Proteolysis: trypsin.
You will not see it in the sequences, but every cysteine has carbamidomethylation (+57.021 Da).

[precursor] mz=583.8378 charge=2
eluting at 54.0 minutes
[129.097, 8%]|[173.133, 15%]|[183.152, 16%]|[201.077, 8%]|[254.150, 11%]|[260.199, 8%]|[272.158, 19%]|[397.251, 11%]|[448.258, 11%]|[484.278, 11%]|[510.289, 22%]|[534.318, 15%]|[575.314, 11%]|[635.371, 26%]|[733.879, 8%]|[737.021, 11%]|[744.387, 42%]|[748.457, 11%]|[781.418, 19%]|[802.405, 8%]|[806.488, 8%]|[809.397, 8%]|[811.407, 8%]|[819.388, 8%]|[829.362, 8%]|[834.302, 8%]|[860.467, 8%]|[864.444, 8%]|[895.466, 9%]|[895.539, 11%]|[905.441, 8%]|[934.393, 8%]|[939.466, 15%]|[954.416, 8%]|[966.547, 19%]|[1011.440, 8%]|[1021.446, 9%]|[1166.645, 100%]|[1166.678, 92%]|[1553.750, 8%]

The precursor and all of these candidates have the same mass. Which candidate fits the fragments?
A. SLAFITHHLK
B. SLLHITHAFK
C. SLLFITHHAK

SLAFITHHLK (A). b and y ions with a match: 8 for A, 1 for B and 1 for C.

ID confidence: secure
Assigned peaks: b3-H2O 254.150 | y2 260.199 | b3 272.158 | y3 397.251 | y7++ 448.258 | y4 534.318 | parent-NH3++ 575.314 | y5 635.371 | y6 748.457 | y8 966.547